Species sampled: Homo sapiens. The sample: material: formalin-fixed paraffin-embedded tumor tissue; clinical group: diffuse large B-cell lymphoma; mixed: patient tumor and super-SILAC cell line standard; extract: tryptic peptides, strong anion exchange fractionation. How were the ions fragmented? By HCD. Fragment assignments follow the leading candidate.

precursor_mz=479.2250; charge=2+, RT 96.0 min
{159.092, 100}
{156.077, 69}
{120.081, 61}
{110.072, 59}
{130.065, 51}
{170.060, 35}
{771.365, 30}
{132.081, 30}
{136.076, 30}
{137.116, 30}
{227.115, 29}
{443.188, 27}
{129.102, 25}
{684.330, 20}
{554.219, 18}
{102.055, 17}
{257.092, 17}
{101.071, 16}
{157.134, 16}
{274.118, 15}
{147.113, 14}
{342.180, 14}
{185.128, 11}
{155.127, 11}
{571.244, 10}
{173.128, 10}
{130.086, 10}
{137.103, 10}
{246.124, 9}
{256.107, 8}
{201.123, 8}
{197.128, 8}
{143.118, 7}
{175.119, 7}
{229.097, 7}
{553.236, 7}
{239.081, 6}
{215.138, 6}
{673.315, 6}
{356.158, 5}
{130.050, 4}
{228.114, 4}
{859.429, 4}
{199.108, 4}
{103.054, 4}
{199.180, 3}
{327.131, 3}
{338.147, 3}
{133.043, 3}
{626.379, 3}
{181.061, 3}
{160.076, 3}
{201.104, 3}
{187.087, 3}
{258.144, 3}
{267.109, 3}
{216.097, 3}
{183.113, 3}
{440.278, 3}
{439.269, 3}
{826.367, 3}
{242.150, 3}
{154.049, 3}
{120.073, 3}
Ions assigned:
156.08 y1
227.12 y2
356.16 y3
443.19 y4
571.24 y5
684.33 y6
771.37 y7
274.12 b2
338.15 y3-H2O
553.24 y5-H2O
554.22 y5-NH3
256.11 b2-H2O
246.12 a2
173.13 SL-CO internal
183.11 SL-H2O internal
201.12 SL internal
216.10 QS internal
242.15 LQ internal
101.07 immonium Q
102.06 immonium E
110.07 immonium H
159.09 immonium W
Plausible peptides:
1) WSLQSEAH (confidence 99%)
Chemical formula: C42H60N12O14
Error: +0.3 ppm
Share of listed intensity explained: 50%
Bond coverage: 7 of 7
Taxon: Homo sapiens
Measured neutral mass: 956.435 Da
Residues whose order the peaks leave open: none